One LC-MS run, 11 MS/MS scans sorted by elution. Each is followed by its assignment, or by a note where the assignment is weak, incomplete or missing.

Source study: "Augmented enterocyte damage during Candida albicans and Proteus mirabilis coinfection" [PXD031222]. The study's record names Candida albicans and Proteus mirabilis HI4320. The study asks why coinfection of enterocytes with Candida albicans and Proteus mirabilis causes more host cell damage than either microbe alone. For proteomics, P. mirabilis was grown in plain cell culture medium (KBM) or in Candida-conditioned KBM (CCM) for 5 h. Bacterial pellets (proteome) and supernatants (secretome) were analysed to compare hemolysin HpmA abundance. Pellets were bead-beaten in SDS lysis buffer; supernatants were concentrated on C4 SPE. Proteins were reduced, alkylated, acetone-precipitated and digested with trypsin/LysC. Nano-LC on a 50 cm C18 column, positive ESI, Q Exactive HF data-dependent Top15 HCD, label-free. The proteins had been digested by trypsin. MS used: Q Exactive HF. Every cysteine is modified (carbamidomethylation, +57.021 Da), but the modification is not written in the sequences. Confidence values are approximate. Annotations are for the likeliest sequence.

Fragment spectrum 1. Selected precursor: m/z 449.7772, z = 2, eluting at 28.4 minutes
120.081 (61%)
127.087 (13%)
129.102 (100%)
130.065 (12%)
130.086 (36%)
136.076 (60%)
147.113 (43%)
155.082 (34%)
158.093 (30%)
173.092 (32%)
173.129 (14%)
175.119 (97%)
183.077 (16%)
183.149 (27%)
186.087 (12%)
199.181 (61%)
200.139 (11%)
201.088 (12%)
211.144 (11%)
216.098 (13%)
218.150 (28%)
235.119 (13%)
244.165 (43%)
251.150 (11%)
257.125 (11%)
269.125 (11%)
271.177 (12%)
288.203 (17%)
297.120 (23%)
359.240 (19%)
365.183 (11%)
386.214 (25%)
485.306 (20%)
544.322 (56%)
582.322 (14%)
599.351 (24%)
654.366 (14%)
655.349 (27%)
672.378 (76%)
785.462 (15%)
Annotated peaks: 175.119 y1 | 288.203 y2 | 359.240 y3 | 544.322 y5 | 672.378 y6 | 785.462 y7 | 158.093 y1-NH3 | 271.177 y2-NH3 | 655.349 y6-NH3 | 199.181 a2 | 257.125 int. GQA
Match: LLQGQALR
Reliability: confident, 99%
Chemical formula: C39H71N13O11 | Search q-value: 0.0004

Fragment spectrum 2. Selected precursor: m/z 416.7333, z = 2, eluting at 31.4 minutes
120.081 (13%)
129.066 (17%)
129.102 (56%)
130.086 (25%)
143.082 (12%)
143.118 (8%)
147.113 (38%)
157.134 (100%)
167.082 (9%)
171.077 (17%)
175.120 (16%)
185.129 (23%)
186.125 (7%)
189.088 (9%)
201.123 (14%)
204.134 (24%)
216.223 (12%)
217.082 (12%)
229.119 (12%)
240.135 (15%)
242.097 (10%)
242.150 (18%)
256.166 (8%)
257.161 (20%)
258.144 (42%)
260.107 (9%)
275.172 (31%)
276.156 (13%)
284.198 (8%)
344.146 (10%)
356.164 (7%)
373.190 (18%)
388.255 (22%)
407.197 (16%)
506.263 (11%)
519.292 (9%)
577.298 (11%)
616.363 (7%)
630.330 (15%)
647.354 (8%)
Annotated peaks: 147.113 y1 | 276.156 y2 | 407.197 y3 | 506.263 y4 | 577.298 y5 | 143.082 b2 | 256.166 b3 | 129.102 y1-H2O | 130.086 y1-NH3 | 258.144 y2-H2O | 284.198 int. LAV
Match: AALAVMEK
Reliability: leaning, 70%
Runners-up: AAIAVMEK [doubtful, 30%]
Leucine and isoleucine cannot be told apart here.

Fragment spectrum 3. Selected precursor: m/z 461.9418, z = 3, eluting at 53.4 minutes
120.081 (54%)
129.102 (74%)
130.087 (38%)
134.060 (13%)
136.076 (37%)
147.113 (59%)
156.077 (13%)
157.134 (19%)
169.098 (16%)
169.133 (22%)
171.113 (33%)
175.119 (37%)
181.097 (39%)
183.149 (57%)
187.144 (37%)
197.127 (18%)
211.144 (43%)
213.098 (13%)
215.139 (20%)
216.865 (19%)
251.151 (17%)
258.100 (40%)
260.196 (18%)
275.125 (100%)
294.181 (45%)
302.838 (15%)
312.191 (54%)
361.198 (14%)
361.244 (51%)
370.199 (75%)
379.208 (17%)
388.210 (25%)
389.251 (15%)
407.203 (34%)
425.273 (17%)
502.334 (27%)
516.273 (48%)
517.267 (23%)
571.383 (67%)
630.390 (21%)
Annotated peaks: 147.113 y1 | 260.196 y2 | 361.244 y3 | 571.383 y5 | 275.125 b2 | 388.210 b3 | 516.273 b4 | 129.102 y1-H2O | 130.087 y1-NH3 | 370.199 b3-H2O | 294.181 int. PIT-H2O | 312.191 int. PIT | 379.208 int. HLQ | 425.273 int. PITL
Match: HHLQPTVPITLK
Reliability: confident, 99%
Chemical formula: C64H106N18O16 | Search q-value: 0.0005

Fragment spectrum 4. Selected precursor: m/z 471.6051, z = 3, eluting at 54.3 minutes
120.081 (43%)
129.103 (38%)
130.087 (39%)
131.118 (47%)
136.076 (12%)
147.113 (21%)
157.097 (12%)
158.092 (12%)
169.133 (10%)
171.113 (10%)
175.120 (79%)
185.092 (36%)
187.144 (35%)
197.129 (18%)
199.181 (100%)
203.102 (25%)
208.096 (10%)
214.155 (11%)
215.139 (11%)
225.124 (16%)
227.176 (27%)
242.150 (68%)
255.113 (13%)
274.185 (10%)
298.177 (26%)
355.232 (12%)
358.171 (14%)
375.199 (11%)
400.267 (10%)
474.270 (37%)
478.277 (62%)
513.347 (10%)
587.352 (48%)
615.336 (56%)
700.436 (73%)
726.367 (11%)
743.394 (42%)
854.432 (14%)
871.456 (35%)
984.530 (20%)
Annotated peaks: 175.120 y1 | 274.185 y2 | 478.277 y4 | 615.336 y5 | 743.394 y6 | 871.456 y7 | 984.530 y8 | 227.176 b2 | 158.092 y1-NH3 | 726.367 y6-NH3 | 854.432 y7-NH3 | 199.181 a2 | 185.092 int. TT-H2O | 187.144 int. LT-CO | 197.129 int. LT-H2O | 203.102 int. TT | 215.139 int. LT | 120.081 imm F
Match: LLTTLQQHGFVR
Reliability: confident, 99%
Chemical formula: C64H105N19O17 | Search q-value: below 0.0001
Probable co-eluting peptide: LQIIVAER, 2+, precursor 471.29. Ions: 242.150 b2 | 355.232 b3 | 375.199 y3 | 474.270 y4 | 587.352 y5 | 700.436 y6

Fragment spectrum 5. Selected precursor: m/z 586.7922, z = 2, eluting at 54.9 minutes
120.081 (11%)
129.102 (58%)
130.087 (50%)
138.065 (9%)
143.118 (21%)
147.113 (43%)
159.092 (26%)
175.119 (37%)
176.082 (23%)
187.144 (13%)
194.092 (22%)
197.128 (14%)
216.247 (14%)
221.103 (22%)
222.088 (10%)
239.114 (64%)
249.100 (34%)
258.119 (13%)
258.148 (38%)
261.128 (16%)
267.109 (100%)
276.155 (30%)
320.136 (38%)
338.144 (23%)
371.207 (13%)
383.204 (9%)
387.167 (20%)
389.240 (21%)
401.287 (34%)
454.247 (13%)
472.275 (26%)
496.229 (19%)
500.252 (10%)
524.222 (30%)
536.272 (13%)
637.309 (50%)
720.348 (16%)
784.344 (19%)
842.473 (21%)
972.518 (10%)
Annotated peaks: 147.113 y1 | 276.155 y2 | 389.240 y3 | 536.272 y4 | 267.109 b2 | 338.144 b3 | 524.222 b4 | 637.309 b5 | 784.344 b6 | 129.102 y1-H2O | 130.087 y1-NH3 | 258.148 y2-H2O | 472.275 y4-CH4SO | 842.473 y7-CH4SO | 249.100 b2-H2O | 320.136 b3-H2O | 720.348 b6-CH4SO | 239.114 a2 | 496.229 a4 | 261.128 int. LM(+15.99) | 371.207 int. AWL | 387.167 int. EAW | 500.252 int. EAWL | 159.092 imm W
Match: HEAWLM(+15.99)LEK
Reliability: confident, 99%
Chemical formula: C53H81N13O15S | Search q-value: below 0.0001

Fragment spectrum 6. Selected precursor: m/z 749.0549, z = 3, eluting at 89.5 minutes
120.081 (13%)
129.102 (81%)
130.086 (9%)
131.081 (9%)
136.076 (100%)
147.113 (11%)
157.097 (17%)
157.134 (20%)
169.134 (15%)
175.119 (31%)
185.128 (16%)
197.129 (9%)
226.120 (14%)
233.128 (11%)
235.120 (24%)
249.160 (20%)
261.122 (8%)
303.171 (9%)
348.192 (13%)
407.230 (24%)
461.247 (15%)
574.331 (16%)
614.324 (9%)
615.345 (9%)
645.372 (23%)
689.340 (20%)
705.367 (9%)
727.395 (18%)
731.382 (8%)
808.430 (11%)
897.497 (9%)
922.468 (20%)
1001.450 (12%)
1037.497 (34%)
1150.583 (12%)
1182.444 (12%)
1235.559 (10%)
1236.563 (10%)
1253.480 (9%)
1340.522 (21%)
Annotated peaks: 147.113 y1 | 407.230 y3 | 1001.450 y9 | 1235.559 y11 | 614.324 b6 | 727.395 b7 | 897.497 b9 | 129.102 y1-H2O | 130.086 y1-NH3 | 120.081 imm F | 136.076 imm Y | 1236.563 y11 M+1
Match: KEGADLIVAIPHSGFSSEPYK
Reliability: fairly confident, 90%
Chemical formula: C102H157N25O32 | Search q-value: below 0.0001

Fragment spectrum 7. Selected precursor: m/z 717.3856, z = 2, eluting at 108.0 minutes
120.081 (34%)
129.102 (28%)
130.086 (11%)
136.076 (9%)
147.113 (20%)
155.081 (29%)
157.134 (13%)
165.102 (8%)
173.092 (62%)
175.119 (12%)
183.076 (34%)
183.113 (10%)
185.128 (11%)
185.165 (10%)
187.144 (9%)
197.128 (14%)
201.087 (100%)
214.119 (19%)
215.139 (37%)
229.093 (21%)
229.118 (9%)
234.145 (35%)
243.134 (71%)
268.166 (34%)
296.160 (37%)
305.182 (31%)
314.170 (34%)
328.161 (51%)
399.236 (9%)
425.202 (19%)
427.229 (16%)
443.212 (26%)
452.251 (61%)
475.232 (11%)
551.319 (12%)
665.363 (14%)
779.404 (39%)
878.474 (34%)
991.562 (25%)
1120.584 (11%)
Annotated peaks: 147.113 y1 | 234.145 y2 | 305.182 y3 | 452.251 y4 | 551.319 y5 | 665.363 y6 | 779.404 y7 | 878.474 y8 | 991.562 y9 | 201.087 b2 | 314.170 b3 | 443.212 b4 | 129.102 y1-H2O | 130.086 y1-NH3 | 183.076 b2-H2O | 296.160 b3-H2O | 425.202 b4-H2O | 173.092 a2 | 157.134 int. AI-CO | 185.128 int. AI | 214.119 int. VN | 215.139 int. IE-CO | 229.093 int. NN | 243.134 int. IE | 328.161 int. VNN | 427.229 int. VNNV | 475.232 int. NNVF | 120.081 imm F
Match: EAIEIVNNVFASK
Reliability: confident, 99%
Chemical formula: C64H104N16O21 | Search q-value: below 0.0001

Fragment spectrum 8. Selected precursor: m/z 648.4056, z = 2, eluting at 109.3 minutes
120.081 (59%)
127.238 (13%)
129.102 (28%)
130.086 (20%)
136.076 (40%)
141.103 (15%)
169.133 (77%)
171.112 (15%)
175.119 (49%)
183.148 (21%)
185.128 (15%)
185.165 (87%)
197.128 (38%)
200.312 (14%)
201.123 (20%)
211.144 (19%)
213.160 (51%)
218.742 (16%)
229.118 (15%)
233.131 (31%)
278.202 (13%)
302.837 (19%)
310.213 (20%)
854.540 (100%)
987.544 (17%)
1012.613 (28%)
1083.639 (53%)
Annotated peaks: 175.119 y1 | 854.540 y8 | 1012.613 y10 | 1083.639 y11 | 213.160 b2 | 185.165 a2 | 169.133 int. PV-CO | 171.112 int. VA | 197.128 int. PV | 201.123 int. IS
Match: IVASAPVGISILR
Reliability: fairly confident, 90%
Chemical formula: C59H106N16O16 | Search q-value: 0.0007

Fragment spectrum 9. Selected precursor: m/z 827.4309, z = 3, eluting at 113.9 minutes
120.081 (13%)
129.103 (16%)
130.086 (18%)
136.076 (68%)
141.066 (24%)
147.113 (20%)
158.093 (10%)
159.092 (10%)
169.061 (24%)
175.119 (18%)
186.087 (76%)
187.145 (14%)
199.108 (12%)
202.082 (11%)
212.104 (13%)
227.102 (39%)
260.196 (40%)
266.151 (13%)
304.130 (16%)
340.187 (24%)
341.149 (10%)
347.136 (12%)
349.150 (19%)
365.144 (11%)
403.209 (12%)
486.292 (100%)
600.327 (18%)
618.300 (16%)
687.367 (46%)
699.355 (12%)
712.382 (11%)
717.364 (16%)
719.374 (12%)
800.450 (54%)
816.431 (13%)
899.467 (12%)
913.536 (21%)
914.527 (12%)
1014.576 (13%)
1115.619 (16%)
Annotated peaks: 147.113 y1 | 260.196 y2 | 486.292 y4 | 687.367 y6 | 800.450 y7 | 913.536 y8 | 1014.576 y9 | 186.087 b2 | 349.150 b3 | 129.103 y1-H2O | 130.086 y1-NH3 | 169.061 b2-NH3 | 158.093 a2 | 199.108 int. PE-CO | 202.082 int. SN | 212.104 int. NP | 227.102 int. PE | 266.151 int. PPA | 340.187 int. PEL | 347.136 int. NYS-H2O | 365.144 int. NYS | 403.209 int. PPAH | 136.076 imm Y
Match: ANYSNPPAHGASVVTTILSNPELK
Reliability: fairly confident, 90%
Chemical formula: C109H174N30O36 | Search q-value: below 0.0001

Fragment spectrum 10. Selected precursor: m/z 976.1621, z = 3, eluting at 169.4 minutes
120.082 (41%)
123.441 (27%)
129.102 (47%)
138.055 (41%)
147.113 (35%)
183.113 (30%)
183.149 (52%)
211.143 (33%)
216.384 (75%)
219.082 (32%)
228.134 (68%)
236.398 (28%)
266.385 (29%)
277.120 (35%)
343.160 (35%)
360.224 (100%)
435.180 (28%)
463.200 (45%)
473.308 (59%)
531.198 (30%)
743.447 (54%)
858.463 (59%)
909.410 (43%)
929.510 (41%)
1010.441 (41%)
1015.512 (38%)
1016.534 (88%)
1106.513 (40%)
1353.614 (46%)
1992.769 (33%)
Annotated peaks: 147.113 y1 | 360.224 y3 | 473.308 y4 | 743.447 y7 | 858.463 y8 | 929.510 y9 | 1016.534 y10 | 129.102 y1-H2O | 909.410 b8-H2O | 228.134 int. LN | 343.160 int. LND
Match: EPETYGHLTLNDIVQSLSADAQALNVK
Reliability: fairly confident, 90%
Chemical formula: C127H204N34O45 | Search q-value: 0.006

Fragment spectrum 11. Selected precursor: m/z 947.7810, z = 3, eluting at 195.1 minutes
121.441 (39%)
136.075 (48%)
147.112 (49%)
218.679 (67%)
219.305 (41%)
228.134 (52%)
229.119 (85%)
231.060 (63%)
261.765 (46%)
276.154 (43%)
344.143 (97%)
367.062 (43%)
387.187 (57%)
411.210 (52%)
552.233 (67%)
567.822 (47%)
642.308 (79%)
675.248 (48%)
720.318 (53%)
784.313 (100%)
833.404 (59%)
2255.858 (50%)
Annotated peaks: 147.112 y1 | 276.154 y2 | 552.233 y4 | 784.313 y6 | 231.060 b2 | 344.143 b3 | 642.308 b6 | 387.187 y3-H2O | 720.318 y6-CH4SO | 833.404 y7-CH4SO | 228.134 int. LN
Match: DDILNAVAEMSVMDVVELITMM(+15.99)EEK
Reliability: leaning, 80%
Runners-up: DDILNAVAEMSVMDVVELITM(+15.99)MEEK [doubtful, 5%]
Positional isomers that this scan does not fully resolve.